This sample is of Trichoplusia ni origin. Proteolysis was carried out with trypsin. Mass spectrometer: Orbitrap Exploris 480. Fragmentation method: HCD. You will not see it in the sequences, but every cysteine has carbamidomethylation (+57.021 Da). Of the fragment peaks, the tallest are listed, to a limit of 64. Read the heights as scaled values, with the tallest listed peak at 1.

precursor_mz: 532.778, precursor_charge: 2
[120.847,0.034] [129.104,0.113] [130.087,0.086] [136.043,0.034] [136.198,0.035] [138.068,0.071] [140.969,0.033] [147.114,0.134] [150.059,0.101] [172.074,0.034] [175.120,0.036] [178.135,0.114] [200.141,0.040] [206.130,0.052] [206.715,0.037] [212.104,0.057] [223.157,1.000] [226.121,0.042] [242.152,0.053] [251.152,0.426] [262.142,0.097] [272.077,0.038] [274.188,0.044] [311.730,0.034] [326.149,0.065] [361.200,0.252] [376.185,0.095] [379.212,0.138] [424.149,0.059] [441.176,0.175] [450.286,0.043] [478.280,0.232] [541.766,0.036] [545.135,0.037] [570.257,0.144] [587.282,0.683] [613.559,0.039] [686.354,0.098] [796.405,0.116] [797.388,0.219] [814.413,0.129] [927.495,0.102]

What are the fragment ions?
a2 = 223.157, y5 = 587.282, b2 = 251.152, b3-H2O = 361.200, b4 = 478.280, y7-NH3 = 797.388, int. PNND = 441.176, y5-NH3 = 570.257, b3 = 379.212, y1 = 147.114, y7 = 814.413, y7-H2O = 796.405, y1-H2O = 129.104, y8 = 927.495, y6 = 686.354, y2 = 262.142, y3 = 376.185, y1-NH3 = 130.087, int. PNN = 326.149, int. PN = 212.104, int. IQ = 242.152, a4 = 450.286

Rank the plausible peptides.
HIQVPNNDK (very strong)

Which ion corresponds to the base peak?
Peak m/z 223.157 -> a2: the first 2 residues (HI), charge 1+, minus CO.

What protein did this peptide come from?
Trafficking protein particle complex subunit 11 (LOC113505279, A0A7E5WSD9), residues 522 to 530.

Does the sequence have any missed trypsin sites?
No.

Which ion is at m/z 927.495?
m/z 927.495 is due to y8, that is, the last 8 residues (IQVPNNDK), charge 1+.